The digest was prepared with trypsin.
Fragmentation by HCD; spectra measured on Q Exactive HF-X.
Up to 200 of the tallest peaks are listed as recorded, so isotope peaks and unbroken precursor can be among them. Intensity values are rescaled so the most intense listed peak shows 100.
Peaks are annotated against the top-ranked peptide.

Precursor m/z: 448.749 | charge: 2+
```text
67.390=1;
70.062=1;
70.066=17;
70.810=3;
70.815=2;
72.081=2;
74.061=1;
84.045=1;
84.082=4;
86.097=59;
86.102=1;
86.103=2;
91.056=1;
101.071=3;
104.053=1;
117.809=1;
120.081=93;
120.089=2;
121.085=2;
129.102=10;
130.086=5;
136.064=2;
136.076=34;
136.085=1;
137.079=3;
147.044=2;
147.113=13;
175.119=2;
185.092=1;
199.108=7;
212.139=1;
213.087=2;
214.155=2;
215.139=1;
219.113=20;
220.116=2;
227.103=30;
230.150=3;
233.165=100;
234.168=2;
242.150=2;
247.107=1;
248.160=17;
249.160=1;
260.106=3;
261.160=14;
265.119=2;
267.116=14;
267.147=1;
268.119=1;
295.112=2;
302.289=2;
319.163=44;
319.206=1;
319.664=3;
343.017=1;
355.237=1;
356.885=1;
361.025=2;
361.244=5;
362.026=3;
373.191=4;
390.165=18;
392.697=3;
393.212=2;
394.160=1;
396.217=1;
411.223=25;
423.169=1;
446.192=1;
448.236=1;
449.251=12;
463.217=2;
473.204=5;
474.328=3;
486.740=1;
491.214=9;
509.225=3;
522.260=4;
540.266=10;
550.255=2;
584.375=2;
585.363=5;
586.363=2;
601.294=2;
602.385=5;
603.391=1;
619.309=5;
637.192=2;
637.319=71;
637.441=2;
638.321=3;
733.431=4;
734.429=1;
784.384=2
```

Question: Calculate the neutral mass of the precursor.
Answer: The m/z less the proton mass (1.00728), all multiplied by 2, is 895.483 Da.

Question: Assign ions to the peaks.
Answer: y1 147.113, y2 248.160, y3 361.244, y4 474.328, y5 602.385, y6 733.431, b2 295.112, b3 423.169, y1-H2O 129.102, y1-NH3 130.086, y2-H2O 230.150, y5-H2O 584.375, y5-NH3 585.363, a2 267.116, int. MQI 373.191, imm. T 74.061, imm. Q-NH3 84.045, imm. K-NH3 84.082, imm. L/I 86.097, imm. Q 101.071, imm. M 104.053, imm. Y 136.076, imm. Y iso1 137.079, a2 iso1 268.119, y5-NH3 iso1 586.363, y5 iso1 603.391, y6 iso1 734.429

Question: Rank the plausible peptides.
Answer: YMQILTK
Probability: 99%
Probably co-isolated: LFPEYTK [z=2] - b2 261.160, y3 411.223, y4 540.266, y5 637.319, y6 784.384